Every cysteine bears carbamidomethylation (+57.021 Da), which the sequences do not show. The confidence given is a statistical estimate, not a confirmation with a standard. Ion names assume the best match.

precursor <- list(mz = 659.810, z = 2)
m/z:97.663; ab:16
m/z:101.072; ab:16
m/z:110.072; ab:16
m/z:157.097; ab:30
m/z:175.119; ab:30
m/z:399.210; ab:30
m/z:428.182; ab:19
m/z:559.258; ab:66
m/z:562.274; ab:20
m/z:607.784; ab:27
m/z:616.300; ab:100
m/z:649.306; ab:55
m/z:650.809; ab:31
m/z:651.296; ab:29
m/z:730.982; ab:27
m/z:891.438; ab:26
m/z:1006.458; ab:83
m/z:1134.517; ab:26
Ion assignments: 175.119 [y_1 +R] | 399.210 [y_3 +SH] | 562.274 [y_4 +Y] | 649.306 [y_5 +S] | 891.438 [y_6 +K(+114.04)] | 1006.458 [y_7 +D] | 1134.517 [y_8 +Q] | 616.300 [y_9++ +P] | 428.182 [b_4] | 559.258 [y_8-NH3++] | 607.784 [y_9-NH3++] | 157.097 [a_2] | 650.809 [precursor-H2O++] | 651.296 [precursor-NH3++] | 101.072 [Q immonium] | 110.072 [H immonium]
Possible sequences:
- SPQDK(+114.04)SYSHR	confident
Backbone bonds with an ion: 8 of 9
Source protein: Interferon-induced very large GTPase 1 (Gvin1, Q80SU7)
Protein positions: 1037-1046
Organism: Mus musculus
Observed mass: 1317.605 Da
Residues whose order the peaks leave open: S8-H9

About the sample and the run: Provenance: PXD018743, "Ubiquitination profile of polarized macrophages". Sample from Mus musculus. The sample: material: macrophages; treatment: interleukin-4; extract: K-ε-GG ubiquitin remnant peptide enrichment. enzyme=trypsin. Fragment spectra were generated by HCD and measured on Q Exactive.